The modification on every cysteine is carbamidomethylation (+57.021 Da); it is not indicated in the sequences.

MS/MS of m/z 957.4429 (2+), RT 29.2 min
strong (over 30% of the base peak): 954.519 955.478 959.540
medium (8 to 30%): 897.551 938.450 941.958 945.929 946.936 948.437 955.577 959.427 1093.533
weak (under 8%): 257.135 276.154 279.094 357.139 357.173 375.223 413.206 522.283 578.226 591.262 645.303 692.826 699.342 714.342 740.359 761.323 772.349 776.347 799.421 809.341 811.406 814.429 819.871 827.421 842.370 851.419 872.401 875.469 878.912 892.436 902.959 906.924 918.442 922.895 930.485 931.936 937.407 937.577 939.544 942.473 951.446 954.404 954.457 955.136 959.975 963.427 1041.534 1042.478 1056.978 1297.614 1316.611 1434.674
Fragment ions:
y2	276.154
y3	375.223
b14-H2O++	761.323
b15++	819.871
prec-H2O++	948.437
y7	951.446
b10	963.427
y9	1093.533
y11	1297.614
y12	1434.674
Proposed sequence: SASPHHGFAAYYSYVEK [0.90]
Mods: none
Elemental formula: C89H120N22O26
Calculated mass: 1912.8744 Da
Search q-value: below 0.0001

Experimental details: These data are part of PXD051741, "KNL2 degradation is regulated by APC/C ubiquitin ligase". Taxonomy: Arabidopsis thaliana. Sample details: extract: IgG bead affinity purification, in-gel tryptic digest. The protease used was trypsin. Acquisition was done on maXis.